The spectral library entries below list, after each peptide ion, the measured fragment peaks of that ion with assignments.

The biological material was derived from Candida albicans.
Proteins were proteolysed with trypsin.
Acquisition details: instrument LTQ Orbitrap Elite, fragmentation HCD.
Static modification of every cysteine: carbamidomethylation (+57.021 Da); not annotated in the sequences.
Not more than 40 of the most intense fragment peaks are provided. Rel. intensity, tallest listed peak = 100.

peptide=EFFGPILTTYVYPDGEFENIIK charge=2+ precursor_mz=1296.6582
120.082 66 imm(F)
127.088 13 internal GP-CO
136.076 13 imm(Y)
155.083 27 internal GP
183.150 87 internal PI-CO
211.146 31 internal PI
240.172 28
249.125 29 a2
260.199 15 y2
268.167 26 internal GPI
277.120 28 b2
302.152 13 internal FGP
324.230 15 internal PIL
345.183 11
353.258 11
387.243 32
399.153 19 internal PDGE
406.179 18 b3-H2O
415.238 14 internal FGPI
463.200 27 b4-H2O
487.326 21 y4
616.373 11 y5
645.345 18
663.358 13 a6
673.342 17 b6-H2O
675.266 18 internal PDGEFE
691.350 15 b6
763.444 22 y6
789.310 23
804.436 12 b7
902.395 30
949.503 43 y8
1065.465 13
1161.587 100 y10
1324.652 65 y11
1423.722 36 y12
1586.787 23 y13
1687.838 25 y14
1788.883 35 y15
1901.962 17 y16
Confidence in the match: 99%